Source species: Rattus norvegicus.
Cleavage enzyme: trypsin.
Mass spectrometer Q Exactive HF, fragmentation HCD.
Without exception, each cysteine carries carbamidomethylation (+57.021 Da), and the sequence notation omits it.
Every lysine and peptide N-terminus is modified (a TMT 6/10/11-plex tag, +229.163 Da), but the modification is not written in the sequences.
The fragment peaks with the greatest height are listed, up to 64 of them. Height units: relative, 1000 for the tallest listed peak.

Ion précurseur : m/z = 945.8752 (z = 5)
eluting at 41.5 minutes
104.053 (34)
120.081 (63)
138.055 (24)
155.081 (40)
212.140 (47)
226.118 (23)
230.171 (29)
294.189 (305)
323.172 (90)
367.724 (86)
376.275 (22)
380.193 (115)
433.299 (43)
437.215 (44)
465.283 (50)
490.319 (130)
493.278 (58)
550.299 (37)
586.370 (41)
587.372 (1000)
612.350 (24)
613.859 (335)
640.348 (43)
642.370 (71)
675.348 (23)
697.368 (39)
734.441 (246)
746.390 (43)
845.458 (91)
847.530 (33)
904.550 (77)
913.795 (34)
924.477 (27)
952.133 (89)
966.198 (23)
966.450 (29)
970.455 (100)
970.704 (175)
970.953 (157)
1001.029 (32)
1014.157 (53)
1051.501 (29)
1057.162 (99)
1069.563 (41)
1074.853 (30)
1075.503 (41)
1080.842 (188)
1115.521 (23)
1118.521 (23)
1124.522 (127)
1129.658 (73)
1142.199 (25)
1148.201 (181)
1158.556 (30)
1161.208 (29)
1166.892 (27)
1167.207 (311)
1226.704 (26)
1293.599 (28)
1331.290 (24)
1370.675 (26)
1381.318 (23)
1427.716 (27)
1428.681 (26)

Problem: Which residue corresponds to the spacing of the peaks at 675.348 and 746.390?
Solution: The distance between the peaks is 71.042, which fits the residue mass of alanine (A), 71.037.

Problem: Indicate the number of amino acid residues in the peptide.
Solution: Number of residues: 40.

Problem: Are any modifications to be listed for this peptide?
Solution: No.

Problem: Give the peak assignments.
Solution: y4 587.372, y10++ 613.859, b30+++ 1167.207, y4++ 294.189, y5 734.441, b27+++ 1080.842, b29+++ 1148.201, y3 490.319, b28+++ 1124.522, int LEH 380.193, b26+++ 1057.162, b7 845.458, int PPQ 323.172, b23+++ 952.133, y5++ 367.724, y7 904.550, y9 1129.658, y11++ 642.370, imm F 120.081, int PPQGL 493.278, b25+++ 1014.157, int PPQGLF 640.348, y2 433.299, b6 746.390, b17++ 1069.563, int GP 155.081, b22+++ 913.795, imm M 104.053, y6 847.530, b16++ 1001.029, whole tag 230.171, b34+++ 1293.599, b23++ 1427.716, y10 1226.704, b35+++ 1331.290, int PQ 226.118, b5 675.348, y1 376.275

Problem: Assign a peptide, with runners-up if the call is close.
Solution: {"TGASEAVPSEGKGELEHSQQEEDGEEAMAGPPQGLFPGGK": "99%"}

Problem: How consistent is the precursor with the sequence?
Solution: theoretical_mz=945.8697; error=+5.8 ppm.